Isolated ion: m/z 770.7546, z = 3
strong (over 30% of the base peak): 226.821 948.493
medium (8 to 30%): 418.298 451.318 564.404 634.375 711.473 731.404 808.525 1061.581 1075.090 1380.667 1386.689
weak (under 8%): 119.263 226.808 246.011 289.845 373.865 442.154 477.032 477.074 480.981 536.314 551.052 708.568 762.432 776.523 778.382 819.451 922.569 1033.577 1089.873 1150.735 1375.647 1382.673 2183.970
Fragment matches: 451.318 [y1 +K[TMTpro]]; 564.404 [y2 +I]; 711.473 [y3 +F]; 808.525 [y4 +P]; 922.569 [y5 +N]; 418.298 [b1 +[TMTpro]-L]; 634.375 [b3 +TD]; 762.432 [b4 +Q]; 819.451 [b5 +G]; 948.493 [b6 +E]; 1061.581 [b7 +I]; 442.154 [internal PDDN]
Leading candidate: [TMTpro]-LTDQGEIPDDNPFIK[TMTpro]
Probability correct: 99%
Formula: C91[13C]14H166N20[15N]4O33
Monoisotopic mass: 2309.2400 Da
Precursor error: +0.8 ppm
Matched intensity: 42%
Bond coverage: 11 of 14
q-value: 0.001

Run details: Proteins were digested with trypsin. These spectra were measured on Orbitrap Fusion Lumos.